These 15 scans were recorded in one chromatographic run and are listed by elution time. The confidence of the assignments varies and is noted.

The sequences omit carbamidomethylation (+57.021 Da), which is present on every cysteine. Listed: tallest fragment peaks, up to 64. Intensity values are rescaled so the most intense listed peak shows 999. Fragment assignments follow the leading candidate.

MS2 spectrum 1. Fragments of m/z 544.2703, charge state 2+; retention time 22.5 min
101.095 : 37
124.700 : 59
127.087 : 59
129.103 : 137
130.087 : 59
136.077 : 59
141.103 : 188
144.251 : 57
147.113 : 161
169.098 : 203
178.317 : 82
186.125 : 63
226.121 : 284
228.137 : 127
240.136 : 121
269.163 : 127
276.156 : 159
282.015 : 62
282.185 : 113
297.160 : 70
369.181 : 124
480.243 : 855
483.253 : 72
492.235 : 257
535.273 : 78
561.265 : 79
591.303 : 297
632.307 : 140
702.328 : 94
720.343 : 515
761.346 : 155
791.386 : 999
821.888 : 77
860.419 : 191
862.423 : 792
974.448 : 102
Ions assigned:
147.113: y1
276.156: y2
492.235: y4
591.303: y5
720.343: y6
791.386: y7
862.423: y8
480.243: y9^2+
226.121: b3
297.160: b4
129.103: y1-H2O
130.087: y1-NH3
702.328: y6-H2O
269.163: a4
535.273: parent-H2O^2+
141.103: int. PA-CO
169.098: int. PA
240.136: int. PAA
369.181: int. PAAE
Candidate sequences: {"AGPAAEVSEEK": "very strong, 99%"}
Share of listed intensity explained: 78%; Termini: one end was not made by the enzyme

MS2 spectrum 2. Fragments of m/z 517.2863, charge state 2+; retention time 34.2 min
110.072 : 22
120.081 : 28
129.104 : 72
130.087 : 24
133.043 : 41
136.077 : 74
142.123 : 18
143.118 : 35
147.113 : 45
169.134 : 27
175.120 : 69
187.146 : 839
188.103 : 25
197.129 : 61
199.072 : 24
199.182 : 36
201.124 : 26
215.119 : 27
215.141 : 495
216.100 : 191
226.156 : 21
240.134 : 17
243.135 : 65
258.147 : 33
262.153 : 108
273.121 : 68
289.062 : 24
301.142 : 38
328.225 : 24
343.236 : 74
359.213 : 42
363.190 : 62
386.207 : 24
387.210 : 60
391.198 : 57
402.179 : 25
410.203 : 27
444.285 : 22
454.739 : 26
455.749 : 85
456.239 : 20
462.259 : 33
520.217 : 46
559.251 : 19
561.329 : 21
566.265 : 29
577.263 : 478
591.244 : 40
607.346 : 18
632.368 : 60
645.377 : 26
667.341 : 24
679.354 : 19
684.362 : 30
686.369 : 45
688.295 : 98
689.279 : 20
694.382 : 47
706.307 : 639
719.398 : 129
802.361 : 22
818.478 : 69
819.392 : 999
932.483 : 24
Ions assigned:
147.113: y1
363.190: y3
462.259: y4
561.329: y5
632.368: y6
719.398: y7
216.100: b2
129.104: y1-H2O
130.087: y1-NH3
199.072: b2-NH3
188.103: a2
Candidate sequences: {"TNVSAVVTDK": "strong, 90%"}
Share of listed intensity explained: 11%; Termini: one end was not made by the enzyme

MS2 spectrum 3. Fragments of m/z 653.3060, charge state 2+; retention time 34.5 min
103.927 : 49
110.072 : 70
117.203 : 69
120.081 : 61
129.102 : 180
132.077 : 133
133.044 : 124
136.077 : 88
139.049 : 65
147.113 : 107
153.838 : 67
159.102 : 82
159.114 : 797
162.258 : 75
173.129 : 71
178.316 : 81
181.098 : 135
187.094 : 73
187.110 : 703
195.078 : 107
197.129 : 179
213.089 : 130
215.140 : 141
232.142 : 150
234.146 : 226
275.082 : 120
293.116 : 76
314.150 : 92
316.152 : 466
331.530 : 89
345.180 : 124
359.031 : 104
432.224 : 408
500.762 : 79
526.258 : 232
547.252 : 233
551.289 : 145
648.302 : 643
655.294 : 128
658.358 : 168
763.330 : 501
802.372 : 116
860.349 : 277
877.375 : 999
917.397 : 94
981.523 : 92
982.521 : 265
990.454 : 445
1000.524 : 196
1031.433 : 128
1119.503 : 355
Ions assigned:
232.142: y2
432.224: y4
547.252: y5
648.302: y6
763.330: y7
877.375: y8
990.454: y9
1119.503: y10
187.110: b2
316.152: b3
860.349: y8-NH3
526.258: b5-NH3
159.114: a2
Candidate sequences: {"SVEINN(+0.98)TDAEGR": "very strong, 99%"}
Share of listed intensity explained: 59%

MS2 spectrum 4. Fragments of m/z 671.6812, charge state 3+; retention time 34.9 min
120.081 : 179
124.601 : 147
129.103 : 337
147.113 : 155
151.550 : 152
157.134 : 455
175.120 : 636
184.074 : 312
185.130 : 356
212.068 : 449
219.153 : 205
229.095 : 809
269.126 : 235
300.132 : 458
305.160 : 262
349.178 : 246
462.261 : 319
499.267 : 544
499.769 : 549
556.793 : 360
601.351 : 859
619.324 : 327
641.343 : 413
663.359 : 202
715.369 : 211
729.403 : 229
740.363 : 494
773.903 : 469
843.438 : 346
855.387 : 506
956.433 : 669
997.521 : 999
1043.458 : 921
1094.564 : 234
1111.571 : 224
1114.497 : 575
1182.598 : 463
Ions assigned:
175.120: y1
601.351: y5
729.403: y6
843.438: y7
997.521: y9
499.267: y9^2+
1111.571: y10
1182.598: y11
641.343: y12^2+
185.130: b2
1094.564: b11-H2O
157.134: a2
269.126: int. NPG
300.132: int. GNQ
120.081: immonium F
499.769: y9^2+ iso1
Candidate sequences: {"IAGNNNFVANPGNQPSNKR isolated at M+1": "very strong, 98%"}
Share of listed intensity explained: 47%

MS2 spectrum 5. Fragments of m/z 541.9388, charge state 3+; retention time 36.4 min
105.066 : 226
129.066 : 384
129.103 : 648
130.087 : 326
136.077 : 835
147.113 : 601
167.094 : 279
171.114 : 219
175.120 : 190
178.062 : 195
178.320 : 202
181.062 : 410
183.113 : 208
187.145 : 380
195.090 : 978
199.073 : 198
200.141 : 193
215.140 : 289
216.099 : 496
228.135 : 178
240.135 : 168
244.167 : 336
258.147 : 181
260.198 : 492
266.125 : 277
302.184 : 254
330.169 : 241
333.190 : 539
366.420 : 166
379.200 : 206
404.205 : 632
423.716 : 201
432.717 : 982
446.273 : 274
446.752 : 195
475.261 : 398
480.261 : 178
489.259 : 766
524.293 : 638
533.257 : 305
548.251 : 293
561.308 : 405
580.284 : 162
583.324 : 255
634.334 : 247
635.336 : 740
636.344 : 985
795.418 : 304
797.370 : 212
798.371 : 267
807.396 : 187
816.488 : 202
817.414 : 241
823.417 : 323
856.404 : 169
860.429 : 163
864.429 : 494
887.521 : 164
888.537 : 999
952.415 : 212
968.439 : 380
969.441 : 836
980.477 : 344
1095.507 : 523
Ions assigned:
147.113: y1
244.167: y2
817.414: y7
980.477: y8
1095.507: y9
548.251: y9^2+
216.099: b2
807.396: b7
129.103: y1-H2O
130.087: y1-NH3
199.073: b2-NH3
136.077: immonium Y
Candidate sequences: {"SQVTIDYSDQKN(+0.98)PK": "weak, 50%", "SQVTIDYSDQ(+0.98)KNPK": "weak, 40%", "other": "very weak, 10%"}
Positional isomers that this scan does not fully resolve.

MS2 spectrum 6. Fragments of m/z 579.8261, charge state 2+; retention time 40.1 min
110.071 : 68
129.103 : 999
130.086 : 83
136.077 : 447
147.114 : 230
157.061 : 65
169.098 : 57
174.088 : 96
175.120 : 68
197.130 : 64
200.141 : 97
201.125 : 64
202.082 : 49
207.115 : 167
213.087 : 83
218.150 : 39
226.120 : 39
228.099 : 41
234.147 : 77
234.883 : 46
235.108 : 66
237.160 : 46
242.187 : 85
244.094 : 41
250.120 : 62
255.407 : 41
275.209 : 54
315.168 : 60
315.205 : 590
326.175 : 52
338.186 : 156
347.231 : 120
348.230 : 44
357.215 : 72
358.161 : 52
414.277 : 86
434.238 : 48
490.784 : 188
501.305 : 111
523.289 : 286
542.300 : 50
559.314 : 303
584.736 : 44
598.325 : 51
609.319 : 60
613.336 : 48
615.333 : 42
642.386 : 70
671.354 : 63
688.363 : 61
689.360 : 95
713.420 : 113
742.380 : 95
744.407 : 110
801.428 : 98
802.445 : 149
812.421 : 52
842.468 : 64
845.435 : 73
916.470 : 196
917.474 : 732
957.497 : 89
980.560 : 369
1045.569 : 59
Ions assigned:
147.114: y1
234.147: y2
347.231: y3
559.314: y5
688.363: y6
916.470: y8
242.187: b2
357.215: b3
129.103: y1-H2O
130.086: y1-NH3
689.360: y6 iso1
917.474: y8 iso1
Candidate sequences: {"IKDIEPDLSK isolated at M+1": "strong, 90%"}
Share of listed intensity explained: 37%

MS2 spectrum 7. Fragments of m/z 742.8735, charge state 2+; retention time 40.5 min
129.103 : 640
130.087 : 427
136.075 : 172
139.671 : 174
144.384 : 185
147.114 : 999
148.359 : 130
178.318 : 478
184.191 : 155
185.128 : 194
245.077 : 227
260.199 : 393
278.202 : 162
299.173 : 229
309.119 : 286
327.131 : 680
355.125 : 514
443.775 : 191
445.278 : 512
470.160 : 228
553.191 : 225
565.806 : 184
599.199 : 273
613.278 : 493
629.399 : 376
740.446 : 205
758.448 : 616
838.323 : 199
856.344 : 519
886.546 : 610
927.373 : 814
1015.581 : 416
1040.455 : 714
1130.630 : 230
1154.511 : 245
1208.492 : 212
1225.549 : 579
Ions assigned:
147.114: y1
260.199: y2
445.278: y4
629.399: y6
758.448: y7
886.546: y8
443.775: y8^2+
1015.581: y9
1130.630: y10
565.806: y10^2+
355.125: b4
470.160: b5
599.199: b6
856.344: b8
927.373: b9
1040.455: b10
1154.511: b11
1225.549: b12
613.278: b12^2+
129.103: y1-H2O
130.087: y1-NH3
740.446: y7-H2O
838.323: b8-H2O
1208.492: b12-NH3
327.131: a4
245.077: int. ED
299.173: int. AIN
Candidate sequences: {"AD(-18.01)GEDEKEAINAIK": "moderate, 65%", "ADGE(-18.01)DEKEAINAIK": "very weak, 20%", "other": "very weak, 15%"}
Positional isomers that this scan does not fully resolve.

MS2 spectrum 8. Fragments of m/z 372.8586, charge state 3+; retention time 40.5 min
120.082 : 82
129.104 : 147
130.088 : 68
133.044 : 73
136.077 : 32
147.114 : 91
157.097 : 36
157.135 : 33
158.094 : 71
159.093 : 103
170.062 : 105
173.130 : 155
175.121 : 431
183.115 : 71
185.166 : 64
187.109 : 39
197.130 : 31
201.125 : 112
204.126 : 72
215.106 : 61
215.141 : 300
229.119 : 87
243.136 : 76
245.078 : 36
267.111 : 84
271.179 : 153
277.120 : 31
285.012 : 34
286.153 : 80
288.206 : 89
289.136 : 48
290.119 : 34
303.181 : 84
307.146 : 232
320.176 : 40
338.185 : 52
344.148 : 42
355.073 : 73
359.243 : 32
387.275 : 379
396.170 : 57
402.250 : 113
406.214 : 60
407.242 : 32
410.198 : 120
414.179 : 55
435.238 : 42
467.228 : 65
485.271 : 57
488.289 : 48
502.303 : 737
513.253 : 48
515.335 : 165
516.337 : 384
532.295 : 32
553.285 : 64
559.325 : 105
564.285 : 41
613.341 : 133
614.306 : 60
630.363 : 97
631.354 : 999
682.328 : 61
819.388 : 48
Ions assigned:
147.114: y1
307.146: y2
406.214: y3
553.285: y4
682.328: y5
819.388: y6
410.198: y6^2+
435.238: b4
564.285: b5
129.104: y1-H2O
130.088: y1-NH3
289.136: y2-H2O
290.119: y2-NH3
157.097: a2
407.242: a4
120.082: immonium F
133.044: immonium C(cam)
Candidate sequences: {"PSIHEFVCK": "strong, 90%"}
Share of listed intensity explained: 17%; Termini: one end was not made by the enzyme

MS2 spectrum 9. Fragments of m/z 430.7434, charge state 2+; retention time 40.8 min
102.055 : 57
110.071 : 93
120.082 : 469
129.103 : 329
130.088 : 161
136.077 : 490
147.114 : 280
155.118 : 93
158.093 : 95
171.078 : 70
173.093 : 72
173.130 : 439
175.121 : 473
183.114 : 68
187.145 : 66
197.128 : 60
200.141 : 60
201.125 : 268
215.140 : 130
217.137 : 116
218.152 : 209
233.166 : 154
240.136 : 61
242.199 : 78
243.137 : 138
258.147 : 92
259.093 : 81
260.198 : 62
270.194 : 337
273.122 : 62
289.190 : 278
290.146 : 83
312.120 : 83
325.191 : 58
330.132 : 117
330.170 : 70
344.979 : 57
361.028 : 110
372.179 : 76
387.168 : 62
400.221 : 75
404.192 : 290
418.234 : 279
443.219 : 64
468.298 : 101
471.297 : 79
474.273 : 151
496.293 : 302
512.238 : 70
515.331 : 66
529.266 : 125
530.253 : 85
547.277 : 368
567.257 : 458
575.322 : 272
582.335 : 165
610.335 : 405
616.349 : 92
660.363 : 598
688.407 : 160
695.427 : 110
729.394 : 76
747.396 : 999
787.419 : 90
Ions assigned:
147.114: y1
218.152: y2
289.190: y3
418.234: y4
547.277: y5
660.363: y6
747.396: y7
201.125: b2
129.103: y1-H2O
130.088: y1-NH3
200.141: y2-H2O
400.221: y4-H2O
529.266: y5-H2O
530.253: y5-NH3
183.114: b2-H2O
173.130: a2
312.120: int. Q(+0.98)EA-H2O
330.132: int. Q(+0.98)EA
330.170: int. SLQ(+0.98)
372.179: int. LQ(+0.98)E
443.219: int. LQ(+0.98)EA
102.055: immonium E
Candidate sequences: {"LSLQ(+0.98)EAAK": "very strong, 99%"}
Share of listed intensity explained: 44%

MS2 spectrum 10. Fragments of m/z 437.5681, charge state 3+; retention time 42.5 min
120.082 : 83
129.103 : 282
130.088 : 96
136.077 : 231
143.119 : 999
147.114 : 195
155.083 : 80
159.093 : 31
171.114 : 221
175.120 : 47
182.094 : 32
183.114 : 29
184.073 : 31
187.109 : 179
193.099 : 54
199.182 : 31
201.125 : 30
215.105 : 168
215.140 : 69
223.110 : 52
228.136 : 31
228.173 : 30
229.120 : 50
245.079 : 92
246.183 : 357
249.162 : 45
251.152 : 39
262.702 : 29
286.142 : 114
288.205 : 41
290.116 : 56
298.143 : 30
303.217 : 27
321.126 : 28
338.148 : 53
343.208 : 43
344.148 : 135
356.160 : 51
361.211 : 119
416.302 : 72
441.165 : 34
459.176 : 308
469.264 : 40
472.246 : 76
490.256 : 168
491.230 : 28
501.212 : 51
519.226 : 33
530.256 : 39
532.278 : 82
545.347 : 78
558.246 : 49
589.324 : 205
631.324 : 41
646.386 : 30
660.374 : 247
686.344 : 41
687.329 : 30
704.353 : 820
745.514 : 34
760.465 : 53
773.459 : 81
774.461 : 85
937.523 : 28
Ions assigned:
147.114: y1
303.217: y2
416.302: y3
545.347: y4
660.374: y5
773.459: y6
129.103: y1-H2O
130.088: y1-NH3
182.094: b2-H2O
356.160: b4-H2O
519.226: b5-H2O
136.077: immonium Y
774.461: y6 iso1
Candidate sequences: {"QASSYIDEIRK isolated at M+1": "very strong, 99%"}
Share of listed intensity explained: 21%

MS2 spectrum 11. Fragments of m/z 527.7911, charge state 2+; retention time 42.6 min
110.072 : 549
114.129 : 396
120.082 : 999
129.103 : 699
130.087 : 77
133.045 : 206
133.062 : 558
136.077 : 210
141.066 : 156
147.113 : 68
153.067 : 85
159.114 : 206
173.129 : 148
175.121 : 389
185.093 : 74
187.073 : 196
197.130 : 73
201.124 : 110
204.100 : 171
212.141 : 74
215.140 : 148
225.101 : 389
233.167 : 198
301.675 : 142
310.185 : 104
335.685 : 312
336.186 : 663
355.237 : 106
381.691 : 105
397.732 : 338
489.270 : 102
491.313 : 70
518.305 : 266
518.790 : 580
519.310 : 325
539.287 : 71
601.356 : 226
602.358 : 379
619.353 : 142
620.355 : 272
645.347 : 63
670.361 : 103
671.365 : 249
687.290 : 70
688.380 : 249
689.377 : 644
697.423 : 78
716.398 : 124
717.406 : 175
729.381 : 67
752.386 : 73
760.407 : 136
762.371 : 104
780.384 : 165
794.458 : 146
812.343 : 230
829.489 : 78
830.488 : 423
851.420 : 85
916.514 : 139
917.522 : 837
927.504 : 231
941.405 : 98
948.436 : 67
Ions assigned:
175.121: y1
716.398: y6
829.489: y7
916.514: y8
225.101: b2
310.185: a3
110.072: immonium H
717.406: y6 iso1
830.488: y7 iso1
917.522: y8 iso1
Candidate sequences: {"HSIDIVVDR isolated at M+1": "moderate, 75%", "other": "very weak, 25%"}

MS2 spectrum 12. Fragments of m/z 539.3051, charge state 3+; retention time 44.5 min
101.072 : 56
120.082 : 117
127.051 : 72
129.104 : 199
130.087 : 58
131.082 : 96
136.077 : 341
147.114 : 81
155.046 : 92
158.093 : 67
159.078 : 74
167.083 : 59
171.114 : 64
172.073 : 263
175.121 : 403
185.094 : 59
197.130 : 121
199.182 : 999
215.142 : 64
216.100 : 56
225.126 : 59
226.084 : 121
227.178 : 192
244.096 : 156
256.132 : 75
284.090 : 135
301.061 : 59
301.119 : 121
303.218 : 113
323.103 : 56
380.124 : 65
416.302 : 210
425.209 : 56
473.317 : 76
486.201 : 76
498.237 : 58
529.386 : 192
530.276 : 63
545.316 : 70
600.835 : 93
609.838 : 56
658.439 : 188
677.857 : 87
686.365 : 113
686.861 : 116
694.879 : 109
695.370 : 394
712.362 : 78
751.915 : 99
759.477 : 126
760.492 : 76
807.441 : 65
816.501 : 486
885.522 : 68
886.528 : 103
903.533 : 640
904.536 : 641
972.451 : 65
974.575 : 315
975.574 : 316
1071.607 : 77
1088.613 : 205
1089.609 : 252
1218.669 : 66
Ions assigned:
175.121: y1
303.218: y2
416.302: y3
529.386: y4
658.439: y5
759.477: y6
816.501: y7
903.533: y8
974.575: y9
1088.613: y10
227.178: b2
712.362: b7
158.093: y1-NH3
885.522: y8-H2O
199.182: a2
131.082: int. AS-CO
159.078: int. AS
171.114: int. IG
172.073: int. GN
216.100: int. ASG
226.084: int. NE-H2O
244.096: int. NE
301.119: int. GNE
886.528: y8-H2O iso1
904.536: y8 iso1
975.574: y9 iso1
1089.609: y10 iso1
Candidate sequences: {"IIGNENASGTEILKR isolated at M+1": "very strong, 98%"}
Share of listed intensity explained: 65%

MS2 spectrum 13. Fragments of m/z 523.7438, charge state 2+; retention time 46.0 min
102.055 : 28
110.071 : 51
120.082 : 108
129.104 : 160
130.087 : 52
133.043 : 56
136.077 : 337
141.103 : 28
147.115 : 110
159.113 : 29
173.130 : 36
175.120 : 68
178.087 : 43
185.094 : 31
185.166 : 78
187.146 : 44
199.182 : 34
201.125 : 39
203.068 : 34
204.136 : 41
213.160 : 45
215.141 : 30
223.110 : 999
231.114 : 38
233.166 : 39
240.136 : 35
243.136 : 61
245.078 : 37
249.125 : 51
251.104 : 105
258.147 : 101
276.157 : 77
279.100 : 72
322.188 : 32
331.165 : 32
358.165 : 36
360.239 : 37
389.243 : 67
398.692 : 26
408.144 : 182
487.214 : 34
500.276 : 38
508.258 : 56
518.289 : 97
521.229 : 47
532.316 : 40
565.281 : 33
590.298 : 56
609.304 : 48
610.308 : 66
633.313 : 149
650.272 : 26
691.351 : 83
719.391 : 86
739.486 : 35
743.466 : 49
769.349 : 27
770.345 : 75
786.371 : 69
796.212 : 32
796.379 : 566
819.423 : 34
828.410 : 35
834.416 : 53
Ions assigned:
147.115: y1
276.157: y2
389.243: y3
518.289: y4
633.313: y5
796.379: y6
398.692: y6^2+
251.104: b2
129.104: y1-H2O
130.087: y1-NH3
258.147: y2-H2O
500.276: y4-H2O
223.110: a2
215.141: int. EL-CO
243.136: int. EL
245.078: int. DE
279.100: int. YD
358.165: int. DEL
408.144: int. YDE
521.229: int. YDEL
102.055: immonium E
136.077: immonium Y
Candidate sequences: {"SYYDELQ(+0.98)K": "very strong, 99%"}
Share of listed intensity explained: 63%

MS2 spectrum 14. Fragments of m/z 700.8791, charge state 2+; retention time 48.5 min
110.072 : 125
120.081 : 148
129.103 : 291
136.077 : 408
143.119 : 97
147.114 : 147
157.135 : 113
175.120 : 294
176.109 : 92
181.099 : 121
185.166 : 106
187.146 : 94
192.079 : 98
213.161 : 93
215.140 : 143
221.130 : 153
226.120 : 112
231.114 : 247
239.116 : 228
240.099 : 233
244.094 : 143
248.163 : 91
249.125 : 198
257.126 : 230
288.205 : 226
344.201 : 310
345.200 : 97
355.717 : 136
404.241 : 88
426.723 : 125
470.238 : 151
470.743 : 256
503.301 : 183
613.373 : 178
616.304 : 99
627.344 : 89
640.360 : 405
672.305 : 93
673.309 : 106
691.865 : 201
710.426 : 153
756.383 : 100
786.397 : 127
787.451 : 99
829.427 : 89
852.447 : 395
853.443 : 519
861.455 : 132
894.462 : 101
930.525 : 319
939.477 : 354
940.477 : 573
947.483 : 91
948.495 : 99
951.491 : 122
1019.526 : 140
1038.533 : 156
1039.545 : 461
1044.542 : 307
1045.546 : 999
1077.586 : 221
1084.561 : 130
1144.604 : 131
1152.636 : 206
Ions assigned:
175.120: y1
288.205: y2
503.301: y5
640.360: y6
852.447: y8
426.723: y8^2+
939.477: y9
470.238: y9^2+
1038.533: y10
249.125: b2
231.114: b2-H2O
344.201: b3-H2O
627.344: b6-H2O
221.130: a2
691.865: parent-NH3^2+
110.072: immonium H
120.081: immonium F
470.743: y9^2+ iso1
853.443: y8 iso1
940.477: y9 iso1
1039.545: y10 iso1
Candidate sequences: {"FTIVSPDHGGTIR isolated at M+1": "very strong, 99%"}
Share of listed intensity explained: 44%

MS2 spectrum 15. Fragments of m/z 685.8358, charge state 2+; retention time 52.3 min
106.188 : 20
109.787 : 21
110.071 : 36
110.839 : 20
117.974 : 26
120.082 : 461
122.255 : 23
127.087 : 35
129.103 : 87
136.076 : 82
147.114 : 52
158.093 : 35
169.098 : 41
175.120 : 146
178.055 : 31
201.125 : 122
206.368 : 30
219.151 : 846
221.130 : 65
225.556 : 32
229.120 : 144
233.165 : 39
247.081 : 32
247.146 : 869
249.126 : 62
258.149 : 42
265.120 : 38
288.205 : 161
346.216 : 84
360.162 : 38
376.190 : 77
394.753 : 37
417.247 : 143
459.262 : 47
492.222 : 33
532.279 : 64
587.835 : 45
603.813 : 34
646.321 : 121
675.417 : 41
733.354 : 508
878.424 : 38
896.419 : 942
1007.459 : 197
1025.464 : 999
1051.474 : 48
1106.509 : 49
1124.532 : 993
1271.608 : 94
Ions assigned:
175.120: y1
288.205: y2
417.247: y3
532.279: y4
646.321: y5
733.354: y6
896.419: y7
1025.464: y8
1124.532: y9
1271.608: y10
247.146: b2
346.216: b3
158.093: y1-NH3
1007.459: y8-H2O
219.151: a2
201.125: int. VE-CO
229.120: int. VE
376.190: int. FVE
120.082: immonium F
136.076: immonium Y
Candidate sequences: {"VFVEYSNDQ(+0.98)IR": "very strong, 99%"}
Share of listed intensity explained: 86%

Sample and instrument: Digestion: trypsin. Instrument = Orbitrap Fusion Lumos; fragmentation = HCD.